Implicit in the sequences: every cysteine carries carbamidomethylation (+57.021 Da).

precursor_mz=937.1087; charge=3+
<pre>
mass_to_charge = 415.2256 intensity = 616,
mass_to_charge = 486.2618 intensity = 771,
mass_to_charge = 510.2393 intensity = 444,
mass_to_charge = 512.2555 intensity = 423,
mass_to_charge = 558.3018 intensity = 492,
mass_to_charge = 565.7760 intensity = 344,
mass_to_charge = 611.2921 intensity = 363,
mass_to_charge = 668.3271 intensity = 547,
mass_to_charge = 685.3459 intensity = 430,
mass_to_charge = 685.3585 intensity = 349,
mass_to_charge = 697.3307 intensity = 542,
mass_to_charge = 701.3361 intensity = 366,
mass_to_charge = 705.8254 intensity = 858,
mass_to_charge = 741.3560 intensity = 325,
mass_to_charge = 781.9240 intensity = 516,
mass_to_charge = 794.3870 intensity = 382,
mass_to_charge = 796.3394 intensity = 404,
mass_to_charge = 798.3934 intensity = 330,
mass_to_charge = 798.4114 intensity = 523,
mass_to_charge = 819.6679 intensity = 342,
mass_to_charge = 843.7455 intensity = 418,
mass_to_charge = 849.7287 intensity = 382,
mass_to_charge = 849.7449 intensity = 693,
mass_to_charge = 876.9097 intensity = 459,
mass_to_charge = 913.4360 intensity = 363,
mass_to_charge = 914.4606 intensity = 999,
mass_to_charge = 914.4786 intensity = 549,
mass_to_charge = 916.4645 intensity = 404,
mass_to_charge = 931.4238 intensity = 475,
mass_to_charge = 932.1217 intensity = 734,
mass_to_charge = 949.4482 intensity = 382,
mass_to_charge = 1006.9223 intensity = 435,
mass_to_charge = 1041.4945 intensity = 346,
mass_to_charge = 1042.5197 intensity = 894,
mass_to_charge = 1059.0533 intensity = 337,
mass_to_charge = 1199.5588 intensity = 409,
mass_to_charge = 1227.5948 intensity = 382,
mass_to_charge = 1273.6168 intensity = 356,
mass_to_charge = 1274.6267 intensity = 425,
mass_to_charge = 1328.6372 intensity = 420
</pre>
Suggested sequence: TYPEWHVATEPVATWQDIQAAGT(-18.01)QK (prob. 0.35)
Observed mass: 2808.304 Da
Interpreted peaks: 415.2256: y4, 486.2618: y5, 512.2555: y10-H2O(2+), 668.3271: y7-NH3, 685.3585: y7, 705.8254: b12(2+), 741.3560: b13(2+), 796.3394: b6-H2O, 798.4114: y15(2+), 913.4360: b7, 931.4238: parent-NH3(3+), 1227.5948: y11, 1328.6372: y12

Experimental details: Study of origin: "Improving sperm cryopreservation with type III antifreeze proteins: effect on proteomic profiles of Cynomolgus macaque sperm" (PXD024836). Conditions of this sample: organism: Macaca fascicularis; material: sperm. enzyme=trypsin. Acquisition instrument: timsTOF Pro.